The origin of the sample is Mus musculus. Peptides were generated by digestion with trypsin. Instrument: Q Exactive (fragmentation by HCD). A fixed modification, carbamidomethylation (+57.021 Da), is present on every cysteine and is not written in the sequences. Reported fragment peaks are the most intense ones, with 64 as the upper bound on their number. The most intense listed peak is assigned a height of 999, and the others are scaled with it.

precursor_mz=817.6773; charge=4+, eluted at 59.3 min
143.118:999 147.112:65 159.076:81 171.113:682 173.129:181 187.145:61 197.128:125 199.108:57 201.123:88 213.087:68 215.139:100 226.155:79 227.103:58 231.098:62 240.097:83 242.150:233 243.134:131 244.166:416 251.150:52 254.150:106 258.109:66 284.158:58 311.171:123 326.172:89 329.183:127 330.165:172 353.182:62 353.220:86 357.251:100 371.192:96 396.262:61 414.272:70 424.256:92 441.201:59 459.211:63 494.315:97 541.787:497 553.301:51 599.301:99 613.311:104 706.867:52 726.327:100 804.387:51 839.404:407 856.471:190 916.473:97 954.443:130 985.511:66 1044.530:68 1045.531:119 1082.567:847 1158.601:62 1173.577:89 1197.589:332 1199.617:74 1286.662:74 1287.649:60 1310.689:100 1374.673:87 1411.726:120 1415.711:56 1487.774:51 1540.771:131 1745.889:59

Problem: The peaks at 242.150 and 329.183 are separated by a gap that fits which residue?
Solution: A difference of 87.033 is observed; it matches serine (S), residue mass 87.032.

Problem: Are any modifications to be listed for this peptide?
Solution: No reportable modification.

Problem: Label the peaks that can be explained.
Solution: 143.118 = a2; 147.112 = y1; 159.076 = int. AS; 171.113 = b2; 173.129 = int. SL-CO; 187.145 = int. TL-CO; 197.128 = int. TL-H2O; 199.108 = int. PE-CO; 201.123 = int. SL; 213.087 = int. DP; 215.139 = int. TL; 226.155 = y2-H2O; 227.103 = int. PE; 231.098 = int. ET; 240.097 = int. EQ-H2O; 242.150 = b3; 243.134 = int. LE; 244.166 = y2; 251.150 = int. LH; 258.109 = int. EQ; 311.171 = b4-H2O; 326.172 = int. LDP; 329.183 = b4; 330.165 = int. SLE; 353.182 = int. LEQ-H2O; 357.251 = y3; 371.192 = int. LEQ; 424.256 = b5-H2O; 459.211 = int. ETLD; 494.315 = y4; 541.787 = y9^2; 553.301 = b6-H2O; 599.301 = y10^2; 726.327 = int. PESFQH; 856.471 = y7; 985.511 = y8; 1082.567 = y9; 1197.589 = y10; 1310.689 = y11; 1411.726 = y12; 1540.771 = y13

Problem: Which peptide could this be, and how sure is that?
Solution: GLASLEQLYLHFNQIETLDPESFQHLPK
Posterior probability: 99%

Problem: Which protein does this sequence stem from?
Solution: Peroxidasin homolog (Pxdn, Q3UQ28), residues 129 to 156.